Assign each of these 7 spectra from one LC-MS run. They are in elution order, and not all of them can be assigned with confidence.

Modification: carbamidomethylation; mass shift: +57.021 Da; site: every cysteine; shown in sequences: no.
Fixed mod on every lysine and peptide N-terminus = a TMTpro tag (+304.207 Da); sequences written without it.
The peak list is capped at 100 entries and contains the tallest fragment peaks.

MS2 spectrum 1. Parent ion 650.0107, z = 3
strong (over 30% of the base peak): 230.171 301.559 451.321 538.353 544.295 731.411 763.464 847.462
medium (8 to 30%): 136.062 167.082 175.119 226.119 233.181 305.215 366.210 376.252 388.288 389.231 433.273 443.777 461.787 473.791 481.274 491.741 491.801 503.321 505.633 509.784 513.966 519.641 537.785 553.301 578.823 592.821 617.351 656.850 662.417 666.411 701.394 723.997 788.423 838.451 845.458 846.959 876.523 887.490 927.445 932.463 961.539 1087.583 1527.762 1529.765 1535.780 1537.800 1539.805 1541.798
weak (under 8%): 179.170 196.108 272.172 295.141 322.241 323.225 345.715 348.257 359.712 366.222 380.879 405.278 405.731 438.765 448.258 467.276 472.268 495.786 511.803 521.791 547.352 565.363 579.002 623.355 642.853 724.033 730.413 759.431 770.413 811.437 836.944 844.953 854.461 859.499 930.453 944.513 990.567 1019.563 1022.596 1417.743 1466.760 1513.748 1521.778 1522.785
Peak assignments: 305.215 -> tag ion, 359.712 -> b3++, 405.278 -> a1, 433.273 -> b1, 451.321 -> y1, 472.268 -> b6-H2O++, 481.274 -> b6++, 509.784 -> b7++, 538.353 -> y2, 544.295 -> b8-H3PO4++, 592.821 -> b9-H3PO4++, 617.351 -> parent-H3PO4+++, 656.850 -> b10-H3PO4++, 666.411 -> y3, 701.394 -> b3-NH3, 763.464 -> y4, 788.423 -> b4-NH3, 887.490 -> b5-NH3, 944.513 -> b6-NH3, 961.539 -> b6, 1087.583 -> b8-H3PO4
Candidate: QRESVGGS(+79.97)PQSK, probability 99%
Taxon: Mus musculus | Order not fixed by the main ion series: R2-E3, S4-G6

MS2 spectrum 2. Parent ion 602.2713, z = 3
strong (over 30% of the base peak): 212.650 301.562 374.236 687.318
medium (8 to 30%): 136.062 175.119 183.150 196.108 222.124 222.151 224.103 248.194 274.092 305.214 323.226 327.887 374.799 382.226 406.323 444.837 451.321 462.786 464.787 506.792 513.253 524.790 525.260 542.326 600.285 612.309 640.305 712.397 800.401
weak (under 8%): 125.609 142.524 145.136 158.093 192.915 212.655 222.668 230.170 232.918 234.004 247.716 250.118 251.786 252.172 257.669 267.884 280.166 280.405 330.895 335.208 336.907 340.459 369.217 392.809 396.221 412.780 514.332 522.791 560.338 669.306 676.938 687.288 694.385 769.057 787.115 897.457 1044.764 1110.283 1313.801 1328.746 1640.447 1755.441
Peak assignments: 158.093 -> y1-NH3, 175.119 -> y1, 305.214 -> tag ion, 513.253 -> y4, 542.326 -> b3-H3PO4, 600.285 -> y5, 612.309 -> a3, 640.305 -> b3, 669.306 -> y6-H2O, 687.318 -> y6, 800.401 -> y7, 897.457 -> y8
Candidate: S(+79.97)PATS(+79.97)PISSNSHR, probability 90%; else S(+79.97)PAT(+79.97)SPISSNSHR, probability 10%
Taxon: Mus musculus | Order not fixed by the main ion series: S1-A3, T4-S5, N10-H12

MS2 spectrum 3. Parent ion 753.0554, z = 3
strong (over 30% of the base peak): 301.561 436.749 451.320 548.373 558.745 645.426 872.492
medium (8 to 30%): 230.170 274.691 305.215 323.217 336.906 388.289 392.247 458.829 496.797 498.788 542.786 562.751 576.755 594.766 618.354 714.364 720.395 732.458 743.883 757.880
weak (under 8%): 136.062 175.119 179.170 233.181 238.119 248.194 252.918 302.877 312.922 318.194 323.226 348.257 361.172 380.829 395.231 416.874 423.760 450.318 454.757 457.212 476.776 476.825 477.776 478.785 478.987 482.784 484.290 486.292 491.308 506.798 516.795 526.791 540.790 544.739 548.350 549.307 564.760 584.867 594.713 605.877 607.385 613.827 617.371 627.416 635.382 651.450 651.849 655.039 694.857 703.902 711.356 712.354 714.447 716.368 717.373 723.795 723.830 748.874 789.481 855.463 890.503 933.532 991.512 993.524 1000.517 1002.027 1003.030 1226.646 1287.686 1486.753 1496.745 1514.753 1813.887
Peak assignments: 274.691 -> y2++, 305.215 -> tag ion, 318.194 -> b3++, 323.217 -> y3++, 392.247 -> b1, 395.231 -> b5++, 436.749 -> b6-H3PO4++, 451.320 -> y1, 548.350 -> b2, 548.373 -> y2, 549.307 -> b9-H3PO4++, 607.385 -> a3, 613.827 -> b10-H3PO4++, 617.371 -> b3-H2O, 618.354 -> b3-NH3, 627.416 -> y3-H2O, 635.382 -> b3, 645.426 -> y3, 714.364 -> b13-H3PO4++, 714.447 -> y4-H2O, 720.395 -> parent-H3PO4+++, 732.458 -> y4, 757.880 -> b14-H3PO4++, 789.481 -> y5, 872.492 -> b6-H3PO4, 933.532 -> y7, 1226.646 -> b10-H3PO4, 1287.686 -> y11, 1514.753 -> b14-H3PO4
Candidate: SRSPGT(+79.97)PAGEGSGSPPK, probability 99%
Taxon: Mus musculus | Order not fixed by the main ion series: P4-G5, P7-E10, G11-S12

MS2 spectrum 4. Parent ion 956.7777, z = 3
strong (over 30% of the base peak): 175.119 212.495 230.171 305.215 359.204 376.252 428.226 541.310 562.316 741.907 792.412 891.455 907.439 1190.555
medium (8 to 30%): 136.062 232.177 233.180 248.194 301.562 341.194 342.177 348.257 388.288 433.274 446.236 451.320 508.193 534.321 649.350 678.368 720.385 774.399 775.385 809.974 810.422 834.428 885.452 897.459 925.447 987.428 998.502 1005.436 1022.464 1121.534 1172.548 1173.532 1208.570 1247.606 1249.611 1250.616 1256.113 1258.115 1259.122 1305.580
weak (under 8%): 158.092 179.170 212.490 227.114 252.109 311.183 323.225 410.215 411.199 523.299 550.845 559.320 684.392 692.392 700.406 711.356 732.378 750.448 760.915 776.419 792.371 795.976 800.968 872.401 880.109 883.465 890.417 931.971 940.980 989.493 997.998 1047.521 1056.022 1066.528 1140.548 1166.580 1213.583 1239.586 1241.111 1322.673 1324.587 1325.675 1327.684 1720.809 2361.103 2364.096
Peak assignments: 158.092 -> y1-NH3, 175.119 -> y1, 252.109 -> internal NH, 305.215 -> tag ion, 341.194 -> y3-H2O, 342.177 -> y3-NH3, 348.257 -> a1, 359.204 -> y3, 376.252 -> b1, 428.226 -> y4-H3PO4, 433.274 -> b2, 508.193 -> y4-H2O, 534.321 -> a3, 541.310 -> y5-H3PO4, 562.316 -> b3, 649.350 -> b4, 678.368 -> y6-H3PO4, 684.392 -> b8++, 692.392 -> a5, 720.385 -> b5, 741.907 -> b9++, 776.419 -> b10-H3PO4++, 792.412 -> y7-H3PO4, 834.428 -> b6, 883.465 -> b12-H3PO4++, 907.439 -> y8-H3PO4, 940.980 -> b13-H3PO4++, 997.998 -> b14-H3PO4++, 998.502 -> b14-H3PO4++ iso1, 1022.464 -> y9-H3PO4, 1066.528 -> b15-H3PO4++, 1121.534 -> y10-H3PO4
Candidate: AGESANTKDS(+79.97)VDDNHLS(+79.97)PSR, probability 95%
Taxon: Mus musculus | Order not fixed by the main ion series: T7-K8, S10-S17, P18-S19

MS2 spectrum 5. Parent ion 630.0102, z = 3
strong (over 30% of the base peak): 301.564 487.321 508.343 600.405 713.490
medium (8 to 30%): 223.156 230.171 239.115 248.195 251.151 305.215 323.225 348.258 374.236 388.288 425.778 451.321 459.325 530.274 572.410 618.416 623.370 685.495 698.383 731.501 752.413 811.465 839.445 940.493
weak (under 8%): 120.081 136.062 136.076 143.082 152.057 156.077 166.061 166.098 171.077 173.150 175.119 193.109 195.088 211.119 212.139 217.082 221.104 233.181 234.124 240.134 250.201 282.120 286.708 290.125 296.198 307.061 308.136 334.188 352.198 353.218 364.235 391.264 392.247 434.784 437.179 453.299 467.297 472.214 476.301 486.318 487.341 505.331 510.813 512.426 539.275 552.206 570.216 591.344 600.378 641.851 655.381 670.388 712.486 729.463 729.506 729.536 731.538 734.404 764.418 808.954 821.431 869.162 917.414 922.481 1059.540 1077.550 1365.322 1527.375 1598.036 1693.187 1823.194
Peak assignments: 211.119 -> internal HT-CO, 217.082 -> internal SE, 221.104 -> internal HT-H2O, 223.156 -> internal IH-CO, 239.115 -> internal HT, 251.151 -> internal IH, 305.215 -> tag ion, 334.188 -> internal IHT-H2O, 352.198 -> internal IHT, 364.235 -> internal IIH, 425.778 -> b5-H3PO4++, 451.321 -> y1, 472.214 -> b1, 476.301 -> b6-H3PO4++, 487.321 -> b2-H3PO4, 508.343 -> y2, 530.274 -> y7-H2O++, 539.275 -> y7++, 600.405 -> b3-H3PO4, 623.370 -> y3, 641.851 -> b9-H3PO4++, 670.388 -> a3, 698.383 -> b3, 713.490 -> b4-H3PO4, 734.404 -> y4-H2O, 752.413 -> y4, 811.465 -> b4, 821.431 -> y5-H2O, 839.445 -> y5, 922.481 -> y6-H2O, 940.493 -> y6, 1059.540 -> y7-H2O, 1077.550 -> y7
Candidate: S(+79.97)IIIHTSEDGK, probability 99%
Taxon: Mus musculus | Order not fixed by the main ion series: none

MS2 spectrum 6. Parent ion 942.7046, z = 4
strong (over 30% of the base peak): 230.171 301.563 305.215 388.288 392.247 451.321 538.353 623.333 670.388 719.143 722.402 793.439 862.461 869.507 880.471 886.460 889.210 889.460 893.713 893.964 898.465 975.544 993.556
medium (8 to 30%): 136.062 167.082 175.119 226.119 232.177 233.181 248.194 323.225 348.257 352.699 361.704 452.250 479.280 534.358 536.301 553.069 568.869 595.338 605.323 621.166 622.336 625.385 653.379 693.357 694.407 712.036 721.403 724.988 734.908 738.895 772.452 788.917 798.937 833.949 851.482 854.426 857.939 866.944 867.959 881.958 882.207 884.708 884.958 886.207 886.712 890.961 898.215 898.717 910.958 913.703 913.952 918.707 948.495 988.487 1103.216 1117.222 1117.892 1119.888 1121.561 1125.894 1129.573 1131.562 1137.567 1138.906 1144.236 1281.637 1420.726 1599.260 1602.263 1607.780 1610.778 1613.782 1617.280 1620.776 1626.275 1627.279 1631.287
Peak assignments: 305.215 -> tag ion, 392.247 -> b1, 451.321 -> y1, 479.280 -> b2, 536.301 -> b3, 538.353 -> y2, 595.338 -> a4, 605.323 -> b4-H2O, 623.333 -> b4, 625.385 -> y3, 670.388 -> y9++, 694.407 -> a5, 722.402 -> b5, 734.908 -> y10++, 772.452 -> y4, 788.917 -> b13++, 793.439 -> b6, 798.937 -> y11++, 862.461 -> b7-H2O, 866.944 -> b15-H3PO4++, 869.507 -> y5, 880.471 -> b7, 975.544 -> b8-H2O, 993.556 -> b8, 1420.726 -> b12
Candidate: SSGSVASLPQSDRSS(+79.97)SSS(+79.97)QESLNRPFSSK, probability 30%; else SSGSVASLPQSDRS(+79.97)SSSS(+79.97)QESLNRPFSSK, probability 20%; else SSGSVASLPQSDRSS(+79.97)S(+79.97)SSQESLNRPFSSK, probability 15%; else SSGSVASLPQSDRSS(+79.97)SS(+79.97)SQESLNRPFSSK, probability 10%

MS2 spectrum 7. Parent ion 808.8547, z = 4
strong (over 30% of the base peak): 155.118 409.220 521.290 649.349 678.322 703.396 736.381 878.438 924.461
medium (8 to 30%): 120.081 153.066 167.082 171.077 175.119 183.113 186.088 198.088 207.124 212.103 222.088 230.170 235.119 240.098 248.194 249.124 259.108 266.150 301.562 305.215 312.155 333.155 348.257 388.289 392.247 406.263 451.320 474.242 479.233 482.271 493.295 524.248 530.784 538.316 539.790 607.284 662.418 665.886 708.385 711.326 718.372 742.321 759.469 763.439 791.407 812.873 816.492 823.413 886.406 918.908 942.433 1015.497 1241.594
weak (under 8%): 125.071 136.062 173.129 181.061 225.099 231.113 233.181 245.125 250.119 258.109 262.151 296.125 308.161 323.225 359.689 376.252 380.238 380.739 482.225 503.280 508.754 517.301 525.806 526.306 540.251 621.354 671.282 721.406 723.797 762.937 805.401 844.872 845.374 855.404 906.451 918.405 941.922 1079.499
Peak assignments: 120.081 -> F immonium, 175.119 -> y1, 245.125 -> y2-NH3, 262.151 -> y2, 305.215 -> tag ion, 333.155 -> internal FGQ, 392.247 -> b1, 409.220 -> y3, 493.295 -> a2, 503.280 -> b2-H2O, 521.290 -> b2, 524.248 -> y4, 540.251 -> y9++, 607.284 -> y5-CH4SO, 621.354 -> a3, 649.349 -> b3, 671.282 -> y5, 678.322 -> y6-CH4SO, 708.385 -> a4, 718.372 -> b4-H2O, 736.381 -> b4, 742.321 -> y6, 791.407 -> y7-CH4SO, 805.401 -> b5-H2O, 823.413 -> b5, 844.872 -> y15-H3PO4++, 845.374 -> y15-H3PO4++ iso1, 855.404 -> y7, 878.438 -> y8-CH4SO, 906.451 -> b6-CH4SO, 918.405 -> y16-H3PO4++, 918.908 -> y16-H3PO4++ iso1, 942.433 -> y8, 1015.497 -> y9-CH4SO, 1079.499 -> y9, 1241.594 -> y11-CH4SO
Candidate: SEQSSM(+15.99)SIEFGQES(+79.97)PEHSLAM(+15.99)DFSR, probability 98%
Taxon: Mus musculus | Order not fixed by the main ion series: M6-E16

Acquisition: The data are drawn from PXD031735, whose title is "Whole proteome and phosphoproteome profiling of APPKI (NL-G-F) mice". Organism: Mus musculus. Enzyme used for proteolysis: trypsin. MS instrument: Q Exactive HF | fragmentation: HCD.